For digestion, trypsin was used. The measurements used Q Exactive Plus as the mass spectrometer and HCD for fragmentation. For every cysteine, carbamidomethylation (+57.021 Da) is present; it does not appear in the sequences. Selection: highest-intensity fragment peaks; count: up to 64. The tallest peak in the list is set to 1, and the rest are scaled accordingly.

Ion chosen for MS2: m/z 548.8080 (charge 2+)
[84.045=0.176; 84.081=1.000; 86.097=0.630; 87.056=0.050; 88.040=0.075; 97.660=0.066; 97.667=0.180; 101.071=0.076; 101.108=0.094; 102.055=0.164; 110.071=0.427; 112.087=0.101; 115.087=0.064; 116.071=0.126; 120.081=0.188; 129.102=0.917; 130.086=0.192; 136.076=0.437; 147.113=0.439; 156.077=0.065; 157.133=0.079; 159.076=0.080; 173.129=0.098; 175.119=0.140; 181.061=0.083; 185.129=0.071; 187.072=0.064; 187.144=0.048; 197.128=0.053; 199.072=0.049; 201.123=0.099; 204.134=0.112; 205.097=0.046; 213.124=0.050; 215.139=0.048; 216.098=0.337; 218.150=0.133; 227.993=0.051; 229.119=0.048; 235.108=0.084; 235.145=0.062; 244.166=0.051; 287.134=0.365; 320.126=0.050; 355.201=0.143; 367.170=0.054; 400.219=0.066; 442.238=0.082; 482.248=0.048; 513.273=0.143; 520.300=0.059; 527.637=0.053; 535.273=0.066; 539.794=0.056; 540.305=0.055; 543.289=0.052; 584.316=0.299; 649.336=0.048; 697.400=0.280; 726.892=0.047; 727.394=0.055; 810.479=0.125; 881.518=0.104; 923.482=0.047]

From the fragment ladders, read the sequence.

The neutral mass is 1095.601 Da for the 2+ precursor at m/z 548.8080.

y series from the C-terminal end, starting value H2O + H+ (19.018):
y1 147.113: +128.095 = K
y2 218.150: +71.037 = A
y4 442.238: +224.088 = perhaps H + S (order unknown)
y5 513.273: +71.035 = A
y6 584.316: +71.043 = A
y7 697.400: +113.084 = L/I
y8 810.479: +113.079 = L/I
y9 881.518: +71.039 = A
Spacing between the final y ion and MH+: 215.09 = perhaps N + T, or Q + S (order unknown)

b series, N-terminal residue first, counted from a proton (1.007):
b2 216.098: +215.091 = perhaps N + T, or Q + S (order unknown)
b3 287.134: +71.036 = A
b4 400.219: +113.085 = L/I

So far the sequence reads [215.091]ALLAA[224.088]AK, with masses in place of the unread parts. L stands for leucine or isoleucine, which have the same mass.

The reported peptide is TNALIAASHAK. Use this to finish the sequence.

- TN: calculated 215.091, observed 215.091
- SH: calculated 224.091, observed 224.088
Calculated mass 1095.604 Da; observed 1095.601 Da.

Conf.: 99%
Peak annotations:
- 84.081: immonium K-NH3
- 86.097: immonium L/I
- 87.056: immonium N
- 101.108: immonium K
- 110.071: immonium H
- 129.102: y1-H2O
- 130.086: y1-NH3
- 147.113: y1
- 157.133: int AL-CO
- 159.076: int AS
- 185.129: int AL
- 199.072: b2-NH3
- 201.123: y2-NH3
- 216.098: b2
- 218.150: y2
- 287.134: b3
- 367.170: int AASH
- 400.219: b4
- 442.238: y4
- 513.273: y5
- 584.316: y6
- 697.400: y7
- 810.479: y8
- 881.518: y9